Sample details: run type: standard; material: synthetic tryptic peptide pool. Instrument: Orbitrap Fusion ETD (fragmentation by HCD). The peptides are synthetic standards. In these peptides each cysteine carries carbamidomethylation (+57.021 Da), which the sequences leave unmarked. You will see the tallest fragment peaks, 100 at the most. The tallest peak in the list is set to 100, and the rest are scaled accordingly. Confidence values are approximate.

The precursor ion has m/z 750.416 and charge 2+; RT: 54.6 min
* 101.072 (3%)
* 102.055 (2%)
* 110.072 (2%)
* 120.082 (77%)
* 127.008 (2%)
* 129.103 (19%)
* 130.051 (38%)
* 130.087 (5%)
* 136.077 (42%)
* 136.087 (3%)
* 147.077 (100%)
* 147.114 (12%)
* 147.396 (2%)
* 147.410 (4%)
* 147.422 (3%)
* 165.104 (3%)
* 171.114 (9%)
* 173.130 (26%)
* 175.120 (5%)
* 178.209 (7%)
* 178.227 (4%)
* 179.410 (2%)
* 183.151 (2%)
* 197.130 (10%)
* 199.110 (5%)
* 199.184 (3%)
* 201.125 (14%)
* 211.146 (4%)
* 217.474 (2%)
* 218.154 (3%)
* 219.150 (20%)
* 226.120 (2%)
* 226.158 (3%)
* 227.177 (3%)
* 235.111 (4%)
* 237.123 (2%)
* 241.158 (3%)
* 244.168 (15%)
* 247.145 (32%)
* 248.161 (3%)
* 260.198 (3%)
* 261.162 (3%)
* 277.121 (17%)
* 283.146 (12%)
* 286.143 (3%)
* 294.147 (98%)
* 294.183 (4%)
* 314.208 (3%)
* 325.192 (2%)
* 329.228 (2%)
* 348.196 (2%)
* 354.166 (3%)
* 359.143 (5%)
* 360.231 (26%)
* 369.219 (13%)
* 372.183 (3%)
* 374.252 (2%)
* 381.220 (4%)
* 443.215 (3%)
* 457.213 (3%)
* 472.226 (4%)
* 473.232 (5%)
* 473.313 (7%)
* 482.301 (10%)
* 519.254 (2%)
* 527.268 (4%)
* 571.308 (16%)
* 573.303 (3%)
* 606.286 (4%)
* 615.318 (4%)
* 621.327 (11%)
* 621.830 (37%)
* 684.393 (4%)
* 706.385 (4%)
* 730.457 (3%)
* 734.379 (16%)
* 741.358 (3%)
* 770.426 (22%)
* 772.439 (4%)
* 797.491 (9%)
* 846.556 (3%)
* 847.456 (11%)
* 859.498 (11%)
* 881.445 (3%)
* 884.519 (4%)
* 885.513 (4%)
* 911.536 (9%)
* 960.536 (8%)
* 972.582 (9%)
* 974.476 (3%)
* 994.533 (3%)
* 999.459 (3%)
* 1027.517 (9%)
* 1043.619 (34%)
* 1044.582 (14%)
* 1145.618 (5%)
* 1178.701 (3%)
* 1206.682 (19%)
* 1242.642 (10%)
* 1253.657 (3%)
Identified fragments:
ion	m/z
y1	147.077
y2	294.147
y3	457.213
y8	1027.517
b2	247.145
b3	360.231
b4	473.313
b6	730.457
b7	859.498
b8	972.582
b9	1043.619
b10	1206.682
y1-NH3	130.051
y2-NH3	277.121
a2	219.150
a10	1178.701
int. LL-CO	199.184
int. LL	227.177
int. AY	235.111
int. FL	261.162
int. LAY	348.196
int. EEL-H2O	354.166
int. EEL	372.183
int. FLL	374.252
int. EELA	443.215
imm. Q	101.072
imm. E	102.055
imm. F	120.082
imm. Y	136.077
Proposed peptide: VFLLKEELAYFQ - 99%
Formula: C74H110N14O19
Monoisotopic mass: 1498.8072 Da
Matched intensity: 55%
Bond coverage: 9 of 11
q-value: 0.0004
Termini: one end was not made by the enzyme
Order not shown by the fragments: V1-F2, K5-E6